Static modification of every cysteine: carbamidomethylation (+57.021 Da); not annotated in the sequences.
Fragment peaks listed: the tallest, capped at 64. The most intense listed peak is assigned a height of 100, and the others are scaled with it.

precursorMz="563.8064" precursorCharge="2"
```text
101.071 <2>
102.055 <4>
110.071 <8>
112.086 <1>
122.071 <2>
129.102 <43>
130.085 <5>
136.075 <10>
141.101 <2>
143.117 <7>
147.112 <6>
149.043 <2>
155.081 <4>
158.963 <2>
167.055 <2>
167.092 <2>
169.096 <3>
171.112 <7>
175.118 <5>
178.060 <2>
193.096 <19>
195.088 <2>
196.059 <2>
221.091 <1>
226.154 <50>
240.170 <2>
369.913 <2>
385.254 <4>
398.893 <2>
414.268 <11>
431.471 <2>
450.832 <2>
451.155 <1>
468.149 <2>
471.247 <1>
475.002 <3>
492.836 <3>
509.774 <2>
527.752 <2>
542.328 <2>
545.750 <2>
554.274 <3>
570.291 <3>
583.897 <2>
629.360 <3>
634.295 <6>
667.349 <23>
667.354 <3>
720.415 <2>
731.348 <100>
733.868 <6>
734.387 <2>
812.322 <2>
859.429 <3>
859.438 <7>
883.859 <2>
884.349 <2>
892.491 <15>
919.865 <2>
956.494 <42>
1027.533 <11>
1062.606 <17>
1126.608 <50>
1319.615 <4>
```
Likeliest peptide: VAPKPPQM[Oxidation]SR, 99%
Modifications: oxidation on M8
Formula: C48H83N15O14S
Theoretical neutral mass: 1125.5965 Da
Intensity explained: 42%
Species: Homo sapiens
Neutral mass: 1125.598 Da
Assigned peaks:
```text
101.071 <2> = immonium Q
102.055 <4> = ?
110.071 <8> = ?
112.086 <1> = immonium R-NH3
122.071 <2> = ?
129.102 <43> = ?
130.085 <5> = ?
136.075 <10> = ?
141.101 <2> = ?
143.117 <7> = a2
147.112 <6> = ?
149.043 <2> = ?
155.081 <4> = ?
158.963 <2> = ?
167.055 <2> = ?
167.092 <2> = ?
169.096 <3> = ?
171.112 <7> = b2
175.118 <5> = y1
178.060 <2> = ?
193.096 <19> = ?
195.088 <2> = ?
196.059 <2> = ?
221.091 <1> = ?
226.154 <50> = ?
240.170 <2> = a3
369.913 <2> = ?
385.254 <4> = ?
398.893 <2> = ?
414.268 <11> = ?
431.471 <2> = ?
450.832 <2> = ?
451.155 <1> = ?
468.149 <2> = ?
471.247 <1> = ?
475.002 <3> = ?
492.836 <3> = ?
509.774 <2> = ?
527.752 <2> = ?
542.328 <2> = ?
545.750 <2> = ?
554.274 <3> = ?
570.291 <3> = ?
583.897 <2> = ?
629.360 <3> = ?
634.295 <6> = y5
667.349 <23> = y6-CH4SO
667.354 <3> = ?
720.415 <2> = ?
731.348 <100> = y6
733.868 <6> = ?
734.387 <2> = ?
812.322 <2> = ?
859.429 <3> = ?
859.438 <7> = y7
883.859 <2> = ?
884.349 <2> = ?
892.491 <15> = y8-CH4SO
919.865 <2> = ?
956.494 <42> = y8
1027.533 <11> = y9
1062.606 <17> = ?
1126.608 <50> = ?
1319.615 <4> = ?
```

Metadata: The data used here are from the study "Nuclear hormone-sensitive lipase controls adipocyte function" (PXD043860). The origin of the sample is Homo sapiens. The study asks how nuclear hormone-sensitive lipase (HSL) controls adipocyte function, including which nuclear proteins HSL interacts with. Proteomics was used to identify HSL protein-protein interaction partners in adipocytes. Digestion of the proteins employed trypsin. Mass spectrometer: Q Exactive. Fragments with a clear isotope pattern were recalculated as singly charged ions.